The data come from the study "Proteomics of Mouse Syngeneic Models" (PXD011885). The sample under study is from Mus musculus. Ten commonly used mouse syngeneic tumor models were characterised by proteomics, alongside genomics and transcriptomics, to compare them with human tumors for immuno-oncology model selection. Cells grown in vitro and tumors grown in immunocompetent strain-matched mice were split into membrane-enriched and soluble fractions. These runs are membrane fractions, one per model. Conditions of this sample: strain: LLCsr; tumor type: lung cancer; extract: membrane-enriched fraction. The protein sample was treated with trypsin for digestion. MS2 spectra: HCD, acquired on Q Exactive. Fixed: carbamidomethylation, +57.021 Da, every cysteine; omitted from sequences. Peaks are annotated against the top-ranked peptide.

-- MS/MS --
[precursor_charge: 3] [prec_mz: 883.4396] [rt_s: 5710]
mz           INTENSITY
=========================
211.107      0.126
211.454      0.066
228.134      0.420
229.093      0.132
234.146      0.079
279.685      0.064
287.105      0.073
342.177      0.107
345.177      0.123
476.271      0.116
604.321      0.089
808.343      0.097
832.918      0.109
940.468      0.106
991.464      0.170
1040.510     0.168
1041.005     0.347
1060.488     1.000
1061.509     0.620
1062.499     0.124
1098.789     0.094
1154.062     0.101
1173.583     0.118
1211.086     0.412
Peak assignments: 211.107 [b2-NH3], 228.134 [b2], 229.093 [int(NGG)], 234.146 [y2], 342.177 [b3], 345.177 [y3-H2O], 476.271 [y4], 604.321 [int(PAANHL)], 1040.510 [y19 2+], 1041.005 [y19 2+ M+1], 1060.488 [y9], 1154.062 [y22 2+], 1173.583 [y10], 1211.086 [y23 2+]
Peptide: VQNGGIVTDTPAANHLPGWEDIESK
ID confidence: strong
Not ruled out: none close
Formula: C115H178N32O40
Precursor error: +3.5 ppm
Explained intensity: 69%
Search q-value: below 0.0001
Taxon: Mus musculus